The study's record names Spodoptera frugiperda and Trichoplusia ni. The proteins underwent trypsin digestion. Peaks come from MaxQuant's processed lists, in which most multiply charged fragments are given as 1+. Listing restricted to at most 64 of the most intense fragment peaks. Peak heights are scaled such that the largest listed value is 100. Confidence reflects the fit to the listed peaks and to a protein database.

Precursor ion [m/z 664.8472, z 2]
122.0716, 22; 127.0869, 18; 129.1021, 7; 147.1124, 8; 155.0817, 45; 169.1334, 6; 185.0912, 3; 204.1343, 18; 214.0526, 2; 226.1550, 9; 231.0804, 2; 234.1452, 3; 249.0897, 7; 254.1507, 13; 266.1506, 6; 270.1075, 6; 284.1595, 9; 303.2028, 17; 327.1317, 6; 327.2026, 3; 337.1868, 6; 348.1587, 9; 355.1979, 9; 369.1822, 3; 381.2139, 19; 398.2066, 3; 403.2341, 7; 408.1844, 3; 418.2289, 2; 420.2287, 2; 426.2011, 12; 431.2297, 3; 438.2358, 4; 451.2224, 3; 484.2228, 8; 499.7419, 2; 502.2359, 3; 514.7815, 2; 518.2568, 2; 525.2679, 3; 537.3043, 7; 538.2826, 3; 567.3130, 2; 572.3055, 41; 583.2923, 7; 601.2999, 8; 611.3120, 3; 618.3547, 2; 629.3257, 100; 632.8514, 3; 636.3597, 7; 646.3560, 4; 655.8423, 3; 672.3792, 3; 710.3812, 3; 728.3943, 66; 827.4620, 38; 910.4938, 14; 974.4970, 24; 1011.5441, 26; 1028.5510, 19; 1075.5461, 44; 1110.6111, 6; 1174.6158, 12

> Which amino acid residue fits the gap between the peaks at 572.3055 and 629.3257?
They sit 57.0202 apart, and that matches glycine (G) (residue mass 57.0215).

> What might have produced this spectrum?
{"GPVTM(+15.99)VVGPGDVGK": 0.99}

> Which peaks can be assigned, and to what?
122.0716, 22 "?"; 127.0869, 18 "a2"; 129.1021, 7 "y1-H2O"; 147.1124, 8 "y1"; 155.0817, 45 "b2"; 169.1334, 6 "?"; 185.0912, 3 "?"; 204.1343, 18 "y2"; 214.0526, 2 "?"; 226.1550, 9 "a3"; 231.0804, 2 "internal TM(+15.99)-H2O"; 234.1452, 3 "?"; 249.0897, 7 "internal TM(+15.99)"; 254.1507, 13 "b3"; 266.1506, 6 "?"; 270.1075, 6 "internal PGD"; 284.1595, 9 "?"; 303.2028, 17 "y3"; 327.1317, 6 "internal GPGD"; 327.2026, 3 "a4"; 337.1868, 6 "b4-H2O"; 348.1587, 9 "internal VTM(+15.99)"; 355.1979, 9 "b4"; 369.1822, 3 "?"; 381.2139, 19 "?"; 398.2066, 3 "?"; 403.2341, 7 "?"; 408.1844, 3 "?"; 418.2289, 2 "y4"; 420.2287, 2 "?"; 426.2011, 12 "internal PGDVG"; 431.2297, 3 "?"; 438.2358, 4 "b5-CH4SO"; 451.2224, 3 "?"; 484.2228, 8 "b5-H2O"; 499.7419, 2 "?"; 502.2359, 3 "b5"; 514.7815, 2 "?"; 518.2568, 2 "?"; 525.2679, 3 "?"; 537.3043, 7 "b6-CH4SO"; 538.2826, 3 "?"; 567.3130, 2 "?"; 572.3055, 41 "y6"; 583.2923, 7 "b6-H2O"; 601.2999, 8 "b6"; 611.3120, 3 "y7-H2O"; 618.3547, 2 "?"; 629.3257, 100 "y7"; 632.8514, 3 "p-CH4SO++"; 636.3597, 7 "?"; 646.3560, 4 "?"; 655.8423, 3 "p-H2O++"; 672.3792, 3 "?"; 710.3812, 3 "y8-H2O"; 728.3943, 66 "y8"; 827.4620, 38 "y9"; 910.4938, 14 "y10-CH4SO"; 974.4970, 24 "y10"; 1011.5441, 26 "y11-CH4SO"; 1028.5510, 19 "?"; 1075.5461, 44 "y11"; 1110.6111, 6 "y12-CH4SO"; 1174.6158, 12 "y12"

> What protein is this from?
Protein CLP1 homolog (LOC118275406, A0A2H1V530, Spodoptera frugiperda), residues 109 to 122; the same sequence is also encoded elsewhere (other genes: 1).

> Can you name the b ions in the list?
b2, b3, b4, b5 and b6.

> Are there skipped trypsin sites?
No missed sites.